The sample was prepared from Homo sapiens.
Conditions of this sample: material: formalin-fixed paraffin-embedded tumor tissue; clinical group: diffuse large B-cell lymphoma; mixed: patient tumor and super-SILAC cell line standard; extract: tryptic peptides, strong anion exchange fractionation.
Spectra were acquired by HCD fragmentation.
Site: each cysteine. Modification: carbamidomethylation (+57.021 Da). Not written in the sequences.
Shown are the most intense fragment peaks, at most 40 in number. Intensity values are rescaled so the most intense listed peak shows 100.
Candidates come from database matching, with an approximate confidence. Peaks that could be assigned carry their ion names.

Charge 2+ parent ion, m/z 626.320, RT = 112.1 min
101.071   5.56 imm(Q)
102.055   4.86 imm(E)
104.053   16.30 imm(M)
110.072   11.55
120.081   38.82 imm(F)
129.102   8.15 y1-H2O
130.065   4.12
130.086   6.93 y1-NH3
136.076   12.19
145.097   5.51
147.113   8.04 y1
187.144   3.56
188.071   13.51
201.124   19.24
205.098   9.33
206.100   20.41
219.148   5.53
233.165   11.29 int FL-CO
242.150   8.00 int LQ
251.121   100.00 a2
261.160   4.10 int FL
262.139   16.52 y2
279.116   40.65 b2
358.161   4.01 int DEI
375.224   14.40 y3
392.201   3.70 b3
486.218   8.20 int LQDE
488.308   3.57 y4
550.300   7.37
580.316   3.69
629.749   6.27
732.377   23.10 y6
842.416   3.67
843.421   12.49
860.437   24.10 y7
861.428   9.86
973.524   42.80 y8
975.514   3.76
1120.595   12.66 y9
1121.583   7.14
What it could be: {"MFLQDEIIDK": 0.99}
Modified residues: none; Formula: C56H90N12O18S; Calculated mass: 1250.6217 Da; Matched intensity: 72%; Cleavages seen: 8 of 9; Taxon: Homo sapiens; Residues whose order the peaks leave open: D5-E6